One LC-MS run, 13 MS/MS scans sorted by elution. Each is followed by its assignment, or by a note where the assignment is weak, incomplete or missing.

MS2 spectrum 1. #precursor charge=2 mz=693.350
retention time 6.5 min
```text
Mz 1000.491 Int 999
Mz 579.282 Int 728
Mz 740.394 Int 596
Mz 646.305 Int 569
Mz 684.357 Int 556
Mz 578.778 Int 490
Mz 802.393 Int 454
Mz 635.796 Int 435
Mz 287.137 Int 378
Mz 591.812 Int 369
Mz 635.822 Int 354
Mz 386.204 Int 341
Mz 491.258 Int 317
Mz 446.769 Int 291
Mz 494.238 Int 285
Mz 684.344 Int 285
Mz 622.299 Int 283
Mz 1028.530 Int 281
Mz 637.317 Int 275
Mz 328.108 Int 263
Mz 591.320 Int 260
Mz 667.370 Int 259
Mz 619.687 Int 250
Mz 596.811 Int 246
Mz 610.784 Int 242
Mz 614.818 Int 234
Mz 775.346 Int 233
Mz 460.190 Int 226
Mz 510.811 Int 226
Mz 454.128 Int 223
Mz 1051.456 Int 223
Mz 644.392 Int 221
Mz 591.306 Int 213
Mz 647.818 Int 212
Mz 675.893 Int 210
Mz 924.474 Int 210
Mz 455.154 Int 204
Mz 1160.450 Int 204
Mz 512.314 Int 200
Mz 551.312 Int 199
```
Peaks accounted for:
m/z 646.31: y6
m/z 775.35: y7 +E
m/z 1000.49: y9 +PK
m/z 287.14: b3 +ASQ
m/z 386.20: b4 +V
m/z 740.39: b7 +PKE
m/z 924.47: b9 +PS
m/z 591.31: b11++ +KE
m/z 684.34: prec-H2O++
Possible sequences:
1) ASQVPKEPSKEDA (prob. 98%)
PTMs: none; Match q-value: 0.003; Taxon: Mus musculus

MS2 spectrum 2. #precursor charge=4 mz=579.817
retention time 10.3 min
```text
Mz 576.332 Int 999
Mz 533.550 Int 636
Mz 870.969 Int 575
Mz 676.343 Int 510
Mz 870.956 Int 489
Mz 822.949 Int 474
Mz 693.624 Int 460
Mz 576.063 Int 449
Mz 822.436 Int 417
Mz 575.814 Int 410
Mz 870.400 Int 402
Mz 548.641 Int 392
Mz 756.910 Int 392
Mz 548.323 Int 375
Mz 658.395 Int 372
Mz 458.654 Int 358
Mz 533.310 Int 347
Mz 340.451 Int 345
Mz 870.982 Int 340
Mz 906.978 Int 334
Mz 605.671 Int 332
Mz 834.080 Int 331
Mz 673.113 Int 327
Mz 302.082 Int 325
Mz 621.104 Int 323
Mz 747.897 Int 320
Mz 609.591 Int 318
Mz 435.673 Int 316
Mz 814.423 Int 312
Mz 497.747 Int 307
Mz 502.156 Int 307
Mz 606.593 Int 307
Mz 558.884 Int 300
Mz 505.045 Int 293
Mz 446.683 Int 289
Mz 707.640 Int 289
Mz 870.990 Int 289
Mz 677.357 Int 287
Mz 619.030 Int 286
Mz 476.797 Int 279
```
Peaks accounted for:
m/z 676.34: y5
m/z 822.44: y13++
m/z 870.96: y14++ +P
m/z 576.33: b6
m/z 756.91: b14++
m/z 747.90: b14-H2O++
Possible sequences:
1) RGPPPAPPKRDQNTKLSRDW (prob. 60%)

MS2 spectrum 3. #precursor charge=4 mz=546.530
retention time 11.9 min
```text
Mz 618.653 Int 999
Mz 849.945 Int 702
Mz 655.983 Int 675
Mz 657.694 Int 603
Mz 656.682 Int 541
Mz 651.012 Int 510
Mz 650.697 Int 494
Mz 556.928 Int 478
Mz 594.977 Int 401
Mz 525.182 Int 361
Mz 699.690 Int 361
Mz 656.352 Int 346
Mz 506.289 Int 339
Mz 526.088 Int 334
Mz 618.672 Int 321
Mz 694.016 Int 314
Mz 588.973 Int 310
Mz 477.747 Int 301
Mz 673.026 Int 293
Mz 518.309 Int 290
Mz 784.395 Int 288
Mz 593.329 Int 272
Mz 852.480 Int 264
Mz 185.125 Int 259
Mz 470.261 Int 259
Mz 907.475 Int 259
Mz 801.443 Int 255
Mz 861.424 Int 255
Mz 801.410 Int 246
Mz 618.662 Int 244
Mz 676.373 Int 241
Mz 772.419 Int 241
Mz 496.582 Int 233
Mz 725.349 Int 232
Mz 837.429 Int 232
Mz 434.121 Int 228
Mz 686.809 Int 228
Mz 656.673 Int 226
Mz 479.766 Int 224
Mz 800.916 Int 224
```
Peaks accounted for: -
Possible sequences: no peptide assigned

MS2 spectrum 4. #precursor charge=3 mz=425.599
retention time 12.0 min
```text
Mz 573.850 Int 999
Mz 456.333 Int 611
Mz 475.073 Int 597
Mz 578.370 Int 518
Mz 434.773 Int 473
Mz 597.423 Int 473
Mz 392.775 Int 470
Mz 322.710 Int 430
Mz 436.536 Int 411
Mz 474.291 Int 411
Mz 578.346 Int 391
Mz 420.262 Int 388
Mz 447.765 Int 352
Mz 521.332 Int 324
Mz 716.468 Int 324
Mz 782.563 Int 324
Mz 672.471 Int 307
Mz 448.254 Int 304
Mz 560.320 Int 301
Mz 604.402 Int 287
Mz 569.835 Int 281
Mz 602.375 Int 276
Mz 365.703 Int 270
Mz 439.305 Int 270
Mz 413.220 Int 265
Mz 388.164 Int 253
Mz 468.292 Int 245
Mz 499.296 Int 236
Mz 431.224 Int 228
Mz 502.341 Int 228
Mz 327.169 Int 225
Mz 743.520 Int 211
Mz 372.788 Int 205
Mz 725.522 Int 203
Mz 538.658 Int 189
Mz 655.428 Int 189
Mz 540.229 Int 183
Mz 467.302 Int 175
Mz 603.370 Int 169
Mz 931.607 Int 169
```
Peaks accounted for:
m/z 502.34: y4
m/z 716.47: y6 +IT
m/z 931.61: y8 +SK
m/z 573.85: y10++ +SQ
m/z 431.22: b4
m/z 578.37: b10++
m/z 521.33: y9-H2O++
m/z 327.17: b3-NH3
m/z 413.22: b4-H2O
Possible sequences:
1) KSQSKITRLIT (prob. 95%)
PTMs: none; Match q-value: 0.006; Taxon: Mus musculus

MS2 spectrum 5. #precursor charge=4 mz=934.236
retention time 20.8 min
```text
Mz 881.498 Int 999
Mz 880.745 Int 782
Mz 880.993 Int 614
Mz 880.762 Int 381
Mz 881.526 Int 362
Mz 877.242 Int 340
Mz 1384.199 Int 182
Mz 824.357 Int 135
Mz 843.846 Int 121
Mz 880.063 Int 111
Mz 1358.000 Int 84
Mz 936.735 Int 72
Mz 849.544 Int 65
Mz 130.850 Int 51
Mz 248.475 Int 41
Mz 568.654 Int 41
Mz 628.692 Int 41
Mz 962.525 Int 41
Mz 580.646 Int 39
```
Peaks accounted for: -
Possible sequences: unidentified

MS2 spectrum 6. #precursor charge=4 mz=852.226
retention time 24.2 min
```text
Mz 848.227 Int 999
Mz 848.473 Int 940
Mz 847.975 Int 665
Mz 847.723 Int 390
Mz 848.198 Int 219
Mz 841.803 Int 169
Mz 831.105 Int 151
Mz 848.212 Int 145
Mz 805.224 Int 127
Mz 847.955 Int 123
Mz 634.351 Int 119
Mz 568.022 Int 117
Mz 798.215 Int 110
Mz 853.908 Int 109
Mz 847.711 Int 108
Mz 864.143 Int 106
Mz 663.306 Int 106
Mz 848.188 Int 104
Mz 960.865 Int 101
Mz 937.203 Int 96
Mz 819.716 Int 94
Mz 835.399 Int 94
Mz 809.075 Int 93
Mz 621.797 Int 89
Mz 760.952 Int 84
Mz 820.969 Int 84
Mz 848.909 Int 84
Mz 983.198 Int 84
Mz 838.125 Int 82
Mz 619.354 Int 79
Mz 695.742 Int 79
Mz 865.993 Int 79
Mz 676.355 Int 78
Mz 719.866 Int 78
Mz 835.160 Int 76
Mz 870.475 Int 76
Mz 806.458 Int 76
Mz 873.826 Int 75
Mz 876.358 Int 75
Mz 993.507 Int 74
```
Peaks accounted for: -
Possible sequences: not identified

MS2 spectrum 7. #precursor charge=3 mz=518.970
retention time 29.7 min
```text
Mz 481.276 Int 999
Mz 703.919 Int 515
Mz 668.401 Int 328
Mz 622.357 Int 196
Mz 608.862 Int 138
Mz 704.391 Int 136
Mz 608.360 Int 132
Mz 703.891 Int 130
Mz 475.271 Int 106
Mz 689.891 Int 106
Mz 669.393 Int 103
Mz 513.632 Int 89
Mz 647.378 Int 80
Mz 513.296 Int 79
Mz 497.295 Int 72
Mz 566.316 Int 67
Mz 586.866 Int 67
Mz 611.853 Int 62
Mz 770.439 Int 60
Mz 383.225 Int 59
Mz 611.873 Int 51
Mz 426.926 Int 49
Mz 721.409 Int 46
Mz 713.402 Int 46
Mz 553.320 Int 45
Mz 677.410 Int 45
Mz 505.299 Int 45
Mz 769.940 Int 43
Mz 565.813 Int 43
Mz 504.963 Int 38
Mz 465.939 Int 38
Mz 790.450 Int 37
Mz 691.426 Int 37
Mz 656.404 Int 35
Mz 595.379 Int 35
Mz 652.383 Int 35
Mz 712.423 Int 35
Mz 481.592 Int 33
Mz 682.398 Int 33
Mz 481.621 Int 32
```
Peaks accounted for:
m/z 595.38: y9++
m/z 712.42: y11++ +AY
m/z 790.45: y6-NH3
m/z 586.87: y9-NH3++
m/z 668.40: y10-NH3++
m/z 703.92: y11-NH3++
m/z 565.81: b9-NH3++
m/z 622.36: b10-NH3++
m/z 703.89: b11-NH3++
m/z 513.30: prec-NH3+++
m/z 513.63: prec-NH3+++ isotope
m/z 704.39: b11-NH3++ isotope
Possible sequences:
1) MAYRLLRSRLYL (prob. 55%)

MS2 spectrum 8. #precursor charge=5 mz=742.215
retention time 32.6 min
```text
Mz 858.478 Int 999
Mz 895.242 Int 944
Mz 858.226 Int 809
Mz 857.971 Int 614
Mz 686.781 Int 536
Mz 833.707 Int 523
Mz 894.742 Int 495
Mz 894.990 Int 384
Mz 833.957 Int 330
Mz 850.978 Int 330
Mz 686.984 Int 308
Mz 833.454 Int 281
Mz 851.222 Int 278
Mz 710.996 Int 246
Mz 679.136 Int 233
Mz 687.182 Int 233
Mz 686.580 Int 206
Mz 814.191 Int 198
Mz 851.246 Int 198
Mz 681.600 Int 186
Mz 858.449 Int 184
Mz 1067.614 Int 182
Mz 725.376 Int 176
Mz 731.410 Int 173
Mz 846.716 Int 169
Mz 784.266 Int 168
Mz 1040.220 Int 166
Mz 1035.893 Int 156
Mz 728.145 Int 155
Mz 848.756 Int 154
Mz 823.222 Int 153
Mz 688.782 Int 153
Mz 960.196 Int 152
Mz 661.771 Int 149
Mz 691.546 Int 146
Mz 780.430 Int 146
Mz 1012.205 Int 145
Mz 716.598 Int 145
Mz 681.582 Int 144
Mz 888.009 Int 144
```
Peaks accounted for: -
Possible sequences: not identified

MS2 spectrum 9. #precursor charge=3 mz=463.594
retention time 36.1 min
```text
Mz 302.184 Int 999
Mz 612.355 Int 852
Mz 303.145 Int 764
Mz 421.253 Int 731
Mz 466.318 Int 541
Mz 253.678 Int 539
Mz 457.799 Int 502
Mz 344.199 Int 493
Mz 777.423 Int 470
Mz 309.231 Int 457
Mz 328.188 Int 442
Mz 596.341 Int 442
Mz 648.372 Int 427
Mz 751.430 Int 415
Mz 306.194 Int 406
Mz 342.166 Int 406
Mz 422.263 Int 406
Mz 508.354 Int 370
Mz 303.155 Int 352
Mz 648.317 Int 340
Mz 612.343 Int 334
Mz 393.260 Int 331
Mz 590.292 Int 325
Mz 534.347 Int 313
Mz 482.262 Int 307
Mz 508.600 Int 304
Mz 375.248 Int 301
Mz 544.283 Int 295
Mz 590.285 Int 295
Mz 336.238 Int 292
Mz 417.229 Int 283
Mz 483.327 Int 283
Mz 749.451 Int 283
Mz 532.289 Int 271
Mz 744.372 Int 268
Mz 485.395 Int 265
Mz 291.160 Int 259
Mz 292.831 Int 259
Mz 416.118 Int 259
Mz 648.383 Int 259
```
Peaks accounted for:
m/z 303.15: y2 +FH
m/z 612.36: y5 +PVI
m/z 421.25: b4
m/z 534.35: b5 +I
m/z 648.38: b6 +N
m/z 777.42: b7 +E
m/z 393.26: a4
Possible sequences:
1) GIHLINEPVIFH (prob. 90%)
PTMs: none; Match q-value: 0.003; Taxon: Mus musculus

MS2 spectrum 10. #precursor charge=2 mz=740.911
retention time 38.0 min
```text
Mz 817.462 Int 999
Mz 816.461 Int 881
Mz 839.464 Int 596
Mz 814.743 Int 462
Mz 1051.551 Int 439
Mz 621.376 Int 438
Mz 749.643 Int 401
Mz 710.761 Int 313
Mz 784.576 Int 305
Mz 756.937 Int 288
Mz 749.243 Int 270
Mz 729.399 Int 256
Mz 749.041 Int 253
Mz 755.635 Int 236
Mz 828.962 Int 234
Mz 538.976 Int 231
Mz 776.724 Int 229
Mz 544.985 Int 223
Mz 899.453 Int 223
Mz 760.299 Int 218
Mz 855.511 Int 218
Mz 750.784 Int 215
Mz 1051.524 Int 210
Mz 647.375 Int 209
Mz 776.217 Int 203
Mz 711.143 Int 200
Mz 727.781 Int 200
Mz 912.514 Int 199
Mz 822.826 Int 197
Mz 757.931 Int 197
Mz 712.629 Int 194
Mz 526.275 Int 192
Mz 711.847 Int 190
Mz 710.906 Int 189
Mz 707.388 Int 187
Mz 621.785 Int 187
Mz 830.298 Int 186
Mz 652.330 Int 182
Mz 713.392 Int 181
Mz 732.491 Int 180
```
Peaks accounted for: -
Possible sequences: no reliable match

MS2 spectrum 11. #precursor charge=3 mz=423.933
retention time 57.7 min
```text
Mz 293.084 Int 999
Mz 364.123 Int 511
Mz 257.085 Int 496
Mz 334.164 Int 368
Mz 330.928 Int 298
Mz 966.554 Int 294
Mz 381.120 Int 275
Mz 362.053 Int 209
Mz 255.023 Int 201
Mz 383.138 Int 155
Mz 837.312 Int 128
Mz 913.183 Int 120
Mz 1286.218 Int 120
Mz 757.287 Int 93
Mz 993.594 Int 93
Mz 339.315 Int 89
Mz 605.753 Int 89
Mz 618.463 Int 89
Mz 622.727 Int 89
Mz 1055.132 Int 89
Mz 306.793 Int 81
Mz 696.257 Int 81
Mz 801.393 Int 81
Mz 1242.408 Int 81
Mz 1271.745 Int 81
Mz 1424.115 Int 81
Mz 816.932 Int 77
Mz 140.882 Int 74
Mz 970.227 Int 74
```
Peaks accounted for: -
Possible sequences: no confident match

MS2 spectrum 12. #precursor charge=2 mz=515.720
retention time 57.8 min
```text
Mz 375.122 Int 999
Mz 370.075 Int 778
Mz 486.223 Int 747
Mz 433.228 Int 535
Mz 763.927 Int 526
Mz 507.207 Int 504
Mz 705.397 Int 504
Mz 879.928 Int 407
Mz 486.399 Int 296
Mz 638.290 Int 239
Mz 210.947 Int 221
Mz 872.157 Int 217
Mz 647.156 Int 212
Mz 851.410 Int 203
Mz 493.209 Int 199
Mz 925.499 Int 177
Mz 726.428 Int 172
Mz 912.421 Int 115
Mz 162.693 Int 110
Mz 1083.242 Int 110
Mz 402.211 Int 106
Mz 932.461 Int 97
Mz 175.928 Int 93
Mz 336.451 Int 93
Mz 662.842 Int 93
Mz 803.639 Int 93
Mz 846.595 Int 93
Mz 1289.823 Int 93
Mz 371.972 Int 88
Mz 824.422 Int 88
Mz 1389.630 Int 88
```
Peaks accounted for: -
Possible sequences: no confident match

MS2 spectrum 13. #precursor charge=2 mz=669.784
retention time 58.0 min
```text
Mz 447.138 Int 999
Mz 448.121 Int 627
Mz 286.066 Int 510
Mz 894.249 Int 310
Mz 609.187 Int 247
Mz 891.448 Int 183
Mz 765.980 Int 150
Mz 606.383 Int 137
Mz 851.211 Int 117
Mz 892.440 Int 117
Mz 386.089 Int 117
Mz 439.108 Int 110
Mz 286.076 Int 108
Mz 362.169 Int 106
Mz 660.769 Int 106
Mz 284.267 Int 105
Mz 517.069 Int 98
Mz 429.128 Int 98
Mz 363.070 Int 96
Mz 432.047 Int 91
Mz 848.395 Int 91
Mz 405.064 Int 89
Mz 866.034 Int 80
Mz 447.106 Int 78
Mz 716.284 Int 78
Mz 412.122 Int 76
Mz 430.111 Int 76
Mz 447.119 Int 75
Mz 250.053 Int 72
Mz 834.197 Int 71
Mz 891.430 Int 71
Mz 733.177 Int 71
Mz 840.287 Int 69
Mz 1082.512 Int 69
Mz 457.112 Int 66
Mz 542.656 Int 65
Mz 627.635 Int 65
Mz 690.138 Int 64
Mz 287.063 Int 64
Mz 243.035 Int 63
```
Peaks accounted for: -
Possible sequences: no confident match

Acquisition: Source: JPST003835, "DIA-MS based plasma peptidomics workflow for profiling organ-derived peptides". Organism(s): Mus musculus. Sample details: material: liver; extract: endogenous peptide extract. Protease digestion: not performed. The instrument used was timsTOF HT.